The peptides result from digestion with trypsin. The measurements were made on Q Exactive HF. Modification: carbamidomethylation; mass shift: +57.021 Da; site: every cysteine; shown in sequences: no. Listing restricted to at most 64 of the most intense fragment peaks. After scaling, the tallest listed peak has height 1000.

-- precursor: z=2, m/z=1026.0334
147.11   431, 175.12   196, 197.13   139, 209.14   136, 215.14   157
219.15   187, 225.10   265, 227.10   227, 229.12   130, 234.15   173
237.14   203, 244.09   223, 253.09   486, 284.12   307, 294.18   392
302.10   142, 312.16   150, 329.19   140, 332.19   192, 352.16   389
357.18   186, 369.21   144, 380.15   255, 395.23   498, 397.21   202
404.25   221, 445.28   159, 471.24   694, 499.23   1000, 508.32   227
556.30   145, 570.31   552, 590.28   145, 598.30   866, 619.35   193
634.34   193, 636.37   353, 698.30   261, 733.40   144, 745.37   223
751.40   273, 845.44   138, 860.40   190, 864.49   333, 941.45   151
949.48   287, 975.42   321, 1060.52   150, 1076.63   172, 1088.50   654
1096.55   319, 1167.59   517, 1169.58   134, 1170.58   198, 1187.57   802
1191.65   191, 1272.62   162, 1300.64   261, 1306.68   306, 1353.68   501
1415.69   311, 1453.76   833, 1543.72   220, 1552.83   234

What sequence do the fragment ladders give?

A neutral mass of 2050.052 Da follows from the precursor at m/z 1026.0334 with charge 2+.

Reading the y ions from the C-terminus, with water plus a proton (19.018) as the start:
y1 147.11: +128.09 = K
y2 294.18: +147.07 = F
y3 395.23: +101.05 = T
y4 508.32: +113.09 = L/I
y5 636.37: +128.05 = Q
y6 751.40: +115.03 = D
y7 864.49: +113.09 = L/I
y9 1076.63: +212.14 = a gap, perhaps L/I + V
y10 1191.65: +115.02 = D
y11 1306.68: +115.03 = D
y12 1453.76: +147.08 = F
y13 1552.83: +99.07 = V
From the last y ion up to MH+: 498.23 = an unresolved gap

For the b series, read from the N-terminus and start from a proton (1.007):
b ion 499.23: +498.22 = an unresolved gap
b ion 598.30: +99.07 = V
b ion 745.37: +147.07 = F
b ion 860.40: +115.03 = D
b ion 975.42: +115.02 = D
b ion 1088.50: +113.08 = L/I
b ion 1187.57: +99.07 = V
b ion 1300.64: +113.07 = L/I
b ion 1543.72: +243.08 = a gap, perhaps D + Q, or E + N

Result: <gap 498.22>VFDDLVLDQLTFK, incomplete where a mass is shown. L = Leu or Ile.

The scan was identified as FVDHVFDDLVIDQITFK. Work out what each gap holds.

498.22 = FVDH (calculated 498.223)
The whole peptide comes to 2050.041 Da, against 2050.052 measured.

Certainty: 0.99
Ions assigned: 499.23 b4, 598.30 b5, 1453.76 y12, 1187.57 b10, 471.24 a4, 1088.50 b9, 570.31 a5, 395.23 y3, 253.09 internal DH, 147.11 y1, 294.18 y2, 352.16 internal VDH, 636.37 y5, 864.49 y7, 975.42 b8, 1415.69 b12, 1306.68 y11, 751.40 y6, 225.10 internal DH-CO, 1300.64 b11, 1552.83 y13, 508.32 y4, 745.37 b6, 244.09 internal DQ, 1543.72 b13, 237.14 internal HV, 619.35 y5-NH3, 1191.65 y10, 860.40 b7, 219.15 a2, 357.18 internal IDQ, 1076.63 y9, 215.14 internal IT, 1060.52 a9, 733.40 y6-H2O, 197.13 internal IT-H2O, 845.44 y14^2, 209.14 internal HV-CO, 1169.58 b10-H2O, 229.12 internal DL